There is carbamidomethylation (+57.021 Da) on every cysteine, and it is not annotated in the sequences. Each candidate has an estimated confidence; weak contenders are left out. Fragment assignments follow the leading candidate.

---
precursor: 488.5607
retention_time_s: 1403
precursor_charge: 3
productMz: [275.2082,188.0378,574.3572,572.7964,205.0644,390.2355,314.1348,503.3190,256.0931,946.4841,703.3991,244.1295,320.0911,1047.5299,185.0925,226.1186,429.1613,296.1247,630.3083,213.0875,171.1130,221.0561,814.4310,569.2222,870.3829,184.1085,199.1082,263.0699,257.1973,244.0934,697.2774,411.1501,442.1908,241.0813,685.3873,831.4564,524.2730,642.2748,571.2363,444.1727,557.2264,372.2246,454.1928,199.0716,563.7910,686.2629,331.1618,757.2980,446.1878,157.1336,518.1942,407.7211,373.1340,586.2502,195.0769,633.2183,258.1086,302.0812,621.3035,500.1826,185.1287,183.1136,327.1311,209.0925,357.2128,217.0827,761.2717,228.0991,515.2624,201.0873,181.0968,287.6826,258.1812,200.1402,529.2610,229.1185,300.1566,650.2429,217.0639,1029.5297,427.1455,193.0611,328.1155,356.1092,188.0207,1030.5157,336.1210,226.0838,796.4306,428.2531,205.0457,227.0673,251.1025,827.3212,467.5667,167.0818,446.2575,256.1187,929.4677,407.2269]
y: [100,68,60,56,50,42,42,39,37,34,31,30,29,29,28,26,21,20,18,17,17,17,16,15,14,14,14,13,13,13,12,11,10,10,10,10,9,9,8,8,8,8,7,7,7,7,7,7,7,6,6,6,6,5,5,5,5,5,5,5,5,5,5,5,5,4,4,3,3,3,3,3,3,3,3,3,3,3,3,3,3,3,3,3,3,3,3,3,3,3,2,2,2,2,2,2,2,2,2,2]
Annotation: -
Possible sequences: no peptide assigned
Precursor neutral mass: 1462.660 Da

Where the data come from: The peptides result from digestion with trypsin. The mass spectrometer used for acquisition was Q Exactive.